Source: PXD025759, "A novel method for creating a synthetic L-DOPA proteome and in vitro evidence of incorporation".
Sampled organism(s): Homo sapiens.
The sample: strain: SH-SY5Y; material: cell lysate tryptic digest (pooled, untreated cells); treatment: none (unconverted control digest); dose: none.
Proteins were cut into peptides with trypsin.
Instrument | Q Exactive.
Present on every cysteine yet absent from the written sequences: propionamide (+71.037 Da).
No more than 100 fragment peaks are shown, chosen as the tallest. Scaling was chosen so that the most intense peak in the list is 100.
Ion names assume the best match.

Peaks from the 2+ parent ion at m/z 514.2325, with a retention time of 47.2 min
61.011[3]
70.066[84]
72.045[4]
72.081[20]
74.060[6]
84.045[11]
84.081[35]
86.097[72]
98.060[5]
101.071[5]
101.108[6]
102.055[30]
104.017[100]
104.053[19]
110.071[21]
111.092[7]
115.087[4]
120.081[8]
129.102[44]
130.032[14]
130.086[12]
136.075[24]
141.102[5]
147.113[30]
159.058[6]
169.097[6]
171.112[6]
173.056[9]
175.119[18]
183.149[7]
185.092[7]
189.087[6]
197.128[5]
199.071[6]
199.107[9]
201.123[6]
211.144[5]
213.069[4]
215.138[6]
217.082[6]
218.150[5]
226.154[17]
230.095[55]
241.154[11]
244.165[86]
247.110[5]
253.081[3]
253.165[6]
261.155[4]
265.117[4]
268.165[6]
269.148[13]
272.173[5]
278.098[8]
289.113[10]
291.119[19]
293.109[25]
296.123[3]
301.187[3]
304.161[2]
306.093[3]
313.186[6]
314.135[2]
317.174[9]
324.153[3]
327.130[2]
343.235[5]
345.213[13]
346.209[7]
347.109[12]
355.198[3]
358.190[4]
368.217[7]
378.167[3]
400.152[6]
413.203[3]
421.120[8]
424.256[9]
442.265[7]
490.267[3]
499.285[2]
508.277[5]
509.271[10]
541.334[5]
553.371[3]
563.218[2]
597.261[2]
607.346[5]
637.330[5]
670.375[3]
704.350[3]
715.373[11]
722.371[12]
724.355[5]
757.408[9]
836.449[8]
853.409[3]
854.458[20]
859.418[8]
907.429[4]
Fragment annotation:
y1+ +K 147.113
y2+ +P 244.165
y3+ +T 345.213
y4+ +Y 508.277
y5+ +V 607.346
y6+ +D 722.371
y7+ +M 853.409
b2+ +CM 306.093
b3+ +D 421.120
y1-H2O+ 129.102
y1-NH3+ 130.086
y2-H2O+ 226.154
y4-H2O+ 490.267
a2+ 278.098
internal DVY 378.167
Imm-P 70.066
Imm-V 72.081
Imm-T 74.060
Imm-K-NH3 84.081
Imm-K 101.108
Imm-M 104.053
Imm-Y 136.075
Call: CMDVYTPK
Certainty: 99%
Modifications: only the fixed ones
Molecular formula: C44H70N10O14S2
Calculated monoisotopic mass: 1026.4514 Da
Precursor error: -1.0 ppm
Backbone bonds with an ion: 7 of 7
Protein match: Casein kinase II subunit beta (CSNK2B, P67870)
Order not shown by the fragments: none